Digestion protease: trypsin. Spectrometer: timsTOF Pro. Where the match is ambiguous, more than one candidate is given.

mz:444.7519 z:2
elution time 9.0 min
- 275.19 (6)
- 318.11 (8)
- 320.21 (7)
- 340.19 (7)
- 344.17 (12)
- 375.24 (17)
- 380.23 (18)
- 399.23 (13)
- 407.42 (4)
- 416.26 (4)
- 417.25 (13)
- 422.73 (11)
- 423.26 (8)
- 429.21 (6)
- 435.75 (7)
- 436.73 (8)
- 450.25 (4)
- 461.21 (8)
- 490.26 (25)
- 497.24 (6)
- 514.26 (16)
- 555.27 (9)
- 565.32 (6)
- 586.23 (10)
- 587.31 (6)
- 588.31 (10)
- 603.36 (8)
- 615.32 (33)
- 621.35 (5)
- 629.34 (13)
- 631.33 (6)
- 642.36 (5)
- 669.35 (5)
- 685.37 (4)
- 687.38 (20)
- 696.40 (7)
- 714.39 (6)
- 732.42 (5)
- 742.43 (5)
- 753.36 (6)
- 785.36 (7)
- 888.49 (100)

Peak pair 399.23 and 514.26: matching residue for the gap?
It works out to 115.03, which fits aspartate (D) (residue mass 115.03).

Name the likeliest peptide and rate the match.
ELRDTVR
Probability: 0.90

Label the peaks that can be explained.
{"375.24": "y3 +TVR", "490.26": "y4 +D", "380.23": "y6 2+ +LR", "399.23": "b3 +ELR", "514.26": "b4 +D", "615.32": "b5 +T", "714.39": "b6 +V", "629.34": "y5-NH3", "742.43": "y6-NH3", "497.24": "b4-NH3", "587.31": "a5", "435.75": "precursor-H2O 2+", "888.49": "precursor"}

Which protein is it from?
1-acyl-sn-glycerol-3-phosphate acyltransferase (SAMN05444388_108168, A0A1M5RJI2), residues 246 to 252 (other genes whose proteins hold it: 1).

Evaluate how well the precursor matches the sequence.
Theoretical m/z 444.7485; mass error +7.6 ppm.

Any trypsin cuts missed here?
Total missed: 1 (after R3).

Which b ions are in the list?
b3, b4, b5 and b6.